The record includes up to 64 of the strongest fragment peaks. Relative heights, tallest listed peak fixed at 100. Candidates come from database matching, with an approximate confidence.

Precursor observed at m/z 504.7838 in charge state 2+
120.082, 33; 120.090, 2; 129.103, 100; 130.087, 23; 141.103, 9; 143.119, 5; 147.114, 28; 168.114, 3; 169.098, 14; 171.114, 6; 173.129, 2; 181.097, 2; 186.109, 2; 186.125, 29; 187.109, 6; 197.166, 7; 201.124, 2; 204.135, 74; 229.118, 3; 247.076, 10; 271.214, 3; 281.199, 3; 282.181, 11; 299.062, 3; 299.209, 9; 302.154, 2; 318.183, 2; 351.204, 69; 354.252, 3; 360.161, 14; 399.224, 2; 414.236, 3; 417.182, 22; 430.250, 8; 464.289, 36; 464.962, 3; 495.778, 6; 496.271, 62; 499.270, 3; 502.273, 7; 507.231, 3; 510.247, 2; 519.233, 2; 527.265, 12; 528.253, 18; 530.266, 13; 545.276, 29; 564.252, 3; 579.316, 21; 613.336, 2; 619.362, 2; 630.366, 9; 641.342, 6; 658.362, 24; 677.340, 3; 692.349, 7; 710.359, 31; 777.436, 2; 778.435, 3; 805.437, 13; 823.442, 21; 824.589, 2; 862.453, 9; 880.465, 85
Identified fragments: 147.114 [y1 +K] | 204.135 [y2 +G] | 351.204 [y3 +F] | 464.289 [y4 +I] | 579.316 [y5 +D] | 710.359 [y6 +M] | 823.442 [y7 +L] | 880.465 [y8 +G] | 186.125 [b2 +KG] | 299.209 [b3 +L] | 430.250 [b4 +M] | 545.276 [b5 +D] | 658.362 [b6 +I] | 805.437 [b7 +F] | 862.453 [b8 +G] | 129.103 [y1-H2O] | 130.087 [y1-NH3] | 187.109 [y2-NH3] | 692.349 [y6-H2O] | 168.114 [b2-H2O] | 169.098 [b2-NH3] | 281.199 [b3-H2O] | 282.181 [b3-NH3] | 527.265 [b5-H2O] | 528.253 [b5-NH3] | 641.342 [b6-NH3] | 271.214 [a3] | 630.366 [a6] | 777.436 [a7] | 495.778 [precursor-H2O++] | 496.271 [precursor-NH3++] | 143.119 [internal-GL-CO] | 171.114 [internal-GL] | 201.124 [internal-DI-CO] | 229.118 [internal-DI] | 247.076 [internal-MD] | 302.154 [internal-GLM] | 318.183 [internal-IFG] | 360.161 [internal-LMD] | 417.182 [internal-GLMD] | 507.231 [internal-MDIF] | 120.082 [F immonium]
Potential peptides: {"KGLMDIFGK": "firm, 99%"}
Modifications: none; Explained intensity: 92%; Cleavages seen: 8 of 8; From protein: Ras association domain-containing protein 8 (RASSF8, Q8NHQ8); Position in protein: 137-145; Species: Homo sapiens; Observed mass: 1007.553 Da; Stretches of unproven order: none

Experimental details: The sample was prepared from Homo sapiens. Which fragmentation method? HCD.